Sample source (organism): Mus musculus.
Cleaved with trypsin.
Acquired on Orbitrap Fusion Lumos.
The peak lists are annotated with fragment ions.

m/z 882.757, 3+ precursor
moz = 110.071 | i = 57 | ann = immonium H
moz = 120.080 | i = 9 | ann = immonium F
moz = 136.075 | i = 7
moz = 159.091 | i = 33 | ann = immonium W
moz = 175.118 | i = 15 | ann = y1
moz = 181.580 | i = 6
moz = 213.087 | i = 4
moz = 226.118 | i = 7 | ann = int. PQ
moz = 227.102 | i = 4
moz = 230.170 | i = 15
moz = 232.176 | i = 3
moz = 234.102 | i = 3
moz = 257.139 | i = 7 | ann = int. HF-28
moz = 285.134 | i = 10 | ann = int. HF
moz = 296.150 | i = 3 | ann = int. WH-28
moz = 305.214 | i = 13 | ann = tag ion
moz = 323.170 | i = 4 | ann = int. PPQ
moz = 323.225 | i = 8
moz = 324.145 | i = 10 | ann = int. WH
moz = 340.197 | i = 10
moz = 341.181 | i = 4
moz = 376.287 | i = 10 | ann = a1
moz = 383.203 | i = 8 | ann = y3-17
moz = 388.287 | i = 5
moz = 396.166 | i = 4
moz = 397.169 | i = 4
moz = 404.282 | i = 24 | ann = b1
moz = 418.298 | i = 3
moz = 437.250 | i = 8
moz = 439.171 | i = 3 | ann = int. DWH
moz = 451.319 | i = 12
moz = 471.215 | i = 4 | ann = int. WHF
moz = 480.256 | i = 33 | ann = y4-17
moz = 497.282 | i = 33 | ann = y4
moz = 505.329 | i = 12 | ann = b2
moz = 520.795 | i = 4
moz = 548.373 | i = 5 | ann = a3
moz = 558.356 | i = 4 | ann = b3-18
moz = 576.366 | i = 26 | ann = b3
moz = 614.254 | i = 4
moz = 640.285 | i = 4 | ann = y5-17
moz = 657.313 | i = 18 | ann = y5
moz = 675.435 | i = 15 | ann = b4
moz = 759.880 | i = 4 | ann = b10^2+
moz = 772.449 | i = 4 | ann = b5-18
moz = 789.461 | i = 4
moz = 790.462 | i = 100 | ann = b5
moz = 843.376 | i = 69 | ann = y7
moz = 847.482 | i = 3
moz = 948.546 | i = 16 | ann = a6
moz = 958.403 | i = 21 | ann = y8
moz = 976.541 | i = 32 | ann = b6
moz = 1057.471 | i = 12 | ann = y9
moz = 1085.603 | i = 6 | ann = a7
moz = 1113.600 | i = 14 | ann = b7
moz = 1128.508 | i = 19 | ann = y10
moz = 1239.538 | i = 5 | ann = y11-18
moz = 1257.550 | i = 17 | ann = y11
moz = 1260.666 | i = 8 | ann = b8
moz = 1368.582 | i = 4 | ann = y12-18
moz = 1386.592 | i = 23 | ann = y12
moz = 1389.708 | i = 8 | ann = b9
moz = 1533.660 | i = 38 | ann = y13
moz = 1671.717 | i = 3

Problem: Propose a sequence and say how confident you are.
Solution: [TMTpro]-VTAVDWHFEEAVDGEC[Carbamidomethyl]PPQR
Probability correct: 99%

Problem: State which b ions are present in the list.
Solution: b1, b2, b3, b4, b5, b6, b7, b8, b9 and b10.

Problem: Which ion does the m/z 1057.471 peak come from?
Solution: The ion at m/z 1057.471 is y9, corresponding to the last 9 residues (VDGECPPQR), charge 1+.